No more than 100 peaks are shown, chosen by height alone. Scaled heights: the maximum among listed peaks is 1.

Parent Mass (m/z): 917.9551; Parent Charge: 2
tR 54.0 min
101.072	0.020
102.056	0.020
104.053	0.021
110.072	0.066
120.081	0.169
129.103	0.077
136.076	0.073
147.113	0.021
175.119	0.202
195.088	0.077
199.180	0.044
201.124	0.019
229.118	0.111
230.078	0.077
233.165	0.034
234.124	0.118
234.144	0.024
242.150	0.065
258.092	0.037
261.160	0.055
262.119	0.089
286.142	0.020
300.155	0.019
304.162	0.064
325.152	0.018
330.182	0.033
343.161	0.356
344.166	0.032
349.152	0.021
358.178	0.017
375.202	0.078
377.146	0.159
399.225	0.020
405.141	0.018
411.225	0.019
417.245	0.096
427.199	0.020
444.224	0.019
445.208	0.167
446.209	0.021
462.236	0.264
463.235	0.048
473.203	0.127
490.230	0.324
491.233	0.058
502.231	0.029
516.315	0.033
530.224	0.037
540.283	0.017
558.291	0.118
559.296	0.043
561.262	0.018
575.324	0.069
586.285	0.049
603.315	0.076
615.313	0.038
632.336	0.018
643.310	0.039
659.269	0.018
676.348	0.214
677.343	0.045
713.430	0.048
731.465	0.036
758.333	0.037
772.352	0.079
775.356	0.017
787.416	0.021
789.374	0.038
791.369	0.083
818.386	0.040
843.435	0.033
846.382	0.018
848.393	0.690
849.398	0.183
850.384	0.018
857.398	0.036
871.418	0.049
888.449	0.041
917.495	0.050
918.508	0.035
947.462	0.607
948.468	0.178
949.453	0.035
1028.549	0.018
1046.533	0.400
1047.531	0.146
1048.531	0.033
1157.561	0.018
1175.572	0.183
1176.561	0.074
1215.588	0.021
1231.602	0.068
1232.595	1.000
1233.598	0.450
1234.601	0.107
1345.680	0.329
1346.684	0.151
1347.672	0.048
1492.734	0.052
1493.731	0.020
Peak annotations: 175.119 [y(1)], 304.162 [y(2)], 417.245 [y(3)], 516.315 [y(4)], 676.348 [y(5)], 791.369 [y(6)], 848.393 [y(7)], 947.462 [y(8)], 1046.533 [y(9)], 1175.572 [y(10)], 1232.595 [y(11)], 1345.680 [y(12)], 1492.734 [y(13)], 229.118 [b(2)], 343.161 [b(3)], 490.230 [b(4)], 603.315 [b(5)], 789.374 [b(7)], 888.449 [b(8)], 1157.561 [y(10)-H2O], 325.152 [b(3)-H2O], 473.203 [b(4)-NH3], 586.285 [b(5)-NH3], 643.310 [b(6)-NH3], 772.352 [b(7)-NH3], 871.418 [b(8)-NH3], 201.124 [a(2)], 462.236 [a(4)], 230.078 [int DN], 233.165 [int FL-CO], 234.124 [int NF-CO], 261.160 [int FL], 262.119 [int NF], 286.142 [int GEV], 300.155 [int LGE], 375.202 [int NFL], 377.146 [int DNF], 399.225 [int LGEV], 502.231 [int C(+57.02)VLE], 102.056 [immonium E], 120.081 [immonium F], 344.166 [b(3) M+1], 463.235 [a(4) M+1], 491.233 [b(4) M+1], 849.398 [y(7) M+1], 948.468 [y(8) M+1], 1047.531 [y(9) M+1], 1048.531 [y(9) M+2], 1233.598 [y(11) M+1], 1234.601 [y(11) M+2], 1346.684 [y(12) M+1], 1493.731 [y(13) M+1]
Possible sequences:
  LDNFLGEVVGDC(+57.02)VLER (99%)
Monoisotopic mass: 1833.8931 Da
Precursor error: +1.4 ppm
Source protein: Prolyl hydroxylase EGLN3 (EGLN3, Q9H6Z9)
Protein positions: 31-46
Species: Homo sapiens
Observed mass: 1833.896 Da
Order taken from the database: L1-D2

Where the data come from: Source species: Homo sapiens. The sample: strain: HEK293T; medium: DMEM with 10% fetal calf serum and 2 mM glutamine; method: Q Exactive, HCD, label-free. Fragmentation technique: HCD.